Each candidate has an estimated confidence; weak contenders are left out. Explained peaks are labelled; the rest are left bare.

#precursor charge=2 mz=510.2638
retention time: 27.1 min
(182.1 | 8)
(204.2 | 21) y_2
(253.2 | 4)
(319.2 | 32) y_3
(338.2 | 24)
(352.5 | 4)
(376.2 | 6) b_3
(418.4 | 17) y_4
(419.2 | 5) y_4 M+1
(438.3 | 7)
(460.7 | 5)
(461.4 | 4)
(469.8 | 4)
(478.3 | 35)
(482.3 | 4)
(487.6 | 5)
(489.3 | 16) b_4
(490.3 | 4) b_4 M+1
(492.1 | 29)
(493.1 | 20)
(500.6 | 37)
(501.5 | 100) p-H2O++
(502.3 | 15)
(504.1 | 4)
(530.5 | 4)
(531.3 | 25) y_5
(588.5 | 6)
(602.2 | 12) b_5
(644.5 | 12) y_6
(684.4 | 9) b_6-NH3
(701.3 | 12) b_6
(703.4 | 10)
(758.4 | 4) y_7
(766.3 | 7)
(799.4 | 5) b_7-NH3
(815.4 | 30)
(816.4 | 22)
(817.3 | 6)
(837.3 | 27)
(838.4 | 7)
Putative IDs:
  M[+15.9949]NNIIVN[+0.9840]GK, almost certain
Modifications: oxidation on M1 and deamidation on N7 | Theoretical neutral mass: 1018.5117 Da | Precursor error: +1.3 ppm | Matched intensity: 46% | Protein: non-reducing end alpha-L-arabinofuranosidase (SAMN02745229_01022, A0A1M5WEP8) | Species: Butyrivibrio fibrisolvens | Precursor neutral mass: 1018.513 Da

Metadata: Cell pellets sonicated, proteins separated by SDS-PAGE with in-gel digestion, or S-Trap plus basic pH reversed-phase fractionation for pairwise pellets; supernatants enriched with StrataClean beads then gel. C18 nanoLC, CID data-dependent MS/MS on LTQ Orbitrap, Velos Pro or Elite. The sample: medium: YCFA medium. The digesting enzyme was trypsin. Fragmentation | CID. Fragments were measured at unit resolution, so match them within 0.5 m/z.